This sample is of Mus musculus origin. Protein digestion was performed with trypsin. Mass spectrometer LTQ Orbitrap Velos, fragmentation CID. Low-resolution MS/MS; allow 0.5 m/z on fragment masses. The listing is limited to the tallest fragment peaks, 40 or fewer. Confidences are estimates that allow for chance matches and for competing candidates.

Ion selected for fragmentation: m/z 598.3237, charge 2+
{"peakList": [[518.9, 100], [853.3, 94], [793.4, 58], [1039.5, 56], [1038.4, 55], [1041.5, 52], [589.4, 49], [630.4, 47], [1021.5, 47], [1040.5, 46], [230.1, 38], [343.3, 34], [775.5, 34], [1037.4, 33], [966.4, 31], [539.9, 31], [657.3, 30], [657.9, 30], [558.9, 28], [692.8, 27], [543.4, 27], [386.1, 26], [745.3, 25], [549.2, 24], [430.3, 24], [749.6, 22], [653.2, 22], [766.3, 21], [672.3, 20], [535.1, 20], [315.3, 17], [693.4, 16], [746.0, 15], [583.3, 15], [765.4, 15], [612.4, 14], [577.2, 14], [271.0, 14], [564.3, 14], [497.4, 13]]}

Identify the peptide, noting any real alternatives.
[+229.1629]-LSISYC[+125.0477]R
Probability: 99%

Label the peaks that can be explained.
* 653.2 = y4
* 766.3 = y5 +I
* 853.3 = y6 +S
* 343.3 = b1 +[+229.1629]-L
* 430.3 = b2 +S
* 543.4 = b3 +I
* 630.4 = b4 +S
* 793.4 = b5 +Y
* 1021.5 = b6 +C[+125.0477]
* 386.1 = y2-NH3
* 549.2 = y3-NH3
* 612.4 = b4-H2O
* 775.5 = b5-H2O
* 315.3 = a1
* 765.4 = a5
* 589.4 = p-H2O++

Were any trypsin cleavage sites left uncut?
No, none.

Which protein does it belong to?
Large ribosomal subunit protein mL62 (Mrpl58, Q8R035), residues 77 to 83.